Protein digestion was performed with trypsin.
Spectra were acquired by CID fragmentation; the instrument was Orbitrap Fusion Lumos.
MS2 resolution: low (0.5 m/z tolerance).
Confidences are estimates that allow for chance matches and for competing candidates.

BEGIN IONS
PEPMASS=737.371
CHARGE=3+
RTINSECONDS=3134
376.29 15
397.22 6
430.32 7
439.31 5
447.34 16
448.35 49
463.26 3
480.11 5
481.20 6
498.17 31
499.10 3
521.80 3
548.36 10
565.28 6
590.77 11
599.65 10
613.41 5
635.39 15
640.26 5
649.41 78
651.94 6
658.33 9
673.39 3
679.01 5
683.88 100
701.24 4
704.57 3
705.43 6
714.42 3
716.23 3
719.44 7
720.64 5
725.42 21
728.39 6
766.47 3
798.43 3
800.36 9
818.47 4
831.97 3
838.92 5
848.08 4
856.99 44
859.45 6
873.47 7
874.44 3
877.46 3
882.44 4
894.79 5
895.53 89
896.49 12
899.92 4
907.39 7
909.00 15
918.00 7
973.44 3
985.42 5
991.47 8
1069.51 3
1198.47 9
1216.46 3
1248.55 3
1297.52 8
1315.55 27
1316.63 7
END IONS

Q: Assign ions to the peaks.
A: y1 376.29; y2 447.34; y3 548.36; y4 635.39; y5 798.43; y6 895.53; y6^2+ 448.35; y10^2+ 613.41; y11^2+ 679.01; y12^2+ 714.42; y15^2+ 856.99; y16^2+ 907.39; y18^2+ 991.47; b4 397.22; b5 498.17; b10 985.42; b11^2+ 521.80; b12^2+ 565.28; b13 1216.46; b14 1315.55; b14^2+ 658.33; b17^2+ 831.97; b18^2+ 882.44; b19^2+ 918.00; y2-17 430.32; y6-18 877.46; b5-17 481.20; b13-18 1198.47; b14-18^2+ 649.41; b19-18^2+ 909.00; b5 isotope 499.10; y6 isotope 896.49; b14 isotope 1316.63

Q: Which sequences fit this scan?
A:
1. NNPATPSTAMGSSVPYSTAK[TMT6plex] (very high, 99%)